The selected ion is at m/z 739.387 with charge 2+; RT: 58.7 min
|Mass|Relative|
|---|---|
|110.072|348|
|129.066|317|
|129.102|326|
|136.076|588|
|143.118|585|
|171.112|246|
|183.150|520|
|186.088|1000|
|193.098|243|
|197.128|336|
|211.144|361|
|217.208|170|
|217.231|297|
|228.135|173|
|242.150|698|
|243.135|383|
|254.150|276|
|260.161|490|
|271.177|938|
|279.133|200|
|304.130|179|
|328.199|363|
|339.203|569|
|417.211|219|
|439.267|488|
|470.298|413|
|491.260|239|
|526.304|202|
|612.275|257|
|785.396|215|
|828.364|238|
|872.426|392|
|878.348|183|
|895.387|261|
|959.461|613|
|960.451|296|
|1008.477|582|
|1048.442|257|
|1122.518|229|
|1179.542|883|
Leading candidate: GAASHTSPEGIPIQL, probability 0.90
PTMs: none; Formula: C64H104N18O22; Bond coverage: 5 of 14; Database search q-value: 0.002; Precursor neutral mass: 1476.759 Da; Residues the ladder does not order: G1-A2, A3-S7, P8-G10, P12-I13, Q14-L15
Annotated peaks: [(260.16, "y2 +QL"), (470.30, "y4 +PI"), (129.07, "b2 +GA"), (612.28, "b7"), (895.39, "b10 +PEG"), (1008.48, "b11 +I"), (242.15, "y2-18"), (243.14, "y2-17"), (110.07, "imm H")]

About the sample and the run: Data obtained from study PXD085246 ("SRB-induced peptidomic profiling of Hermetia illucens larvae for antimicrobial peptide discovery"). The material is from Hermetia illucens. Experimental condition: material: whole larvae; time: fifth-instar larvae, 24 h after challenge; treatment: untreated control; extract: 8 M urea lysate, ultrafiltration filtrate (peptides). No protease was added before measurement. Spectra were acquired by HCD fragmentation; the instrument was Q Exactive HF-X.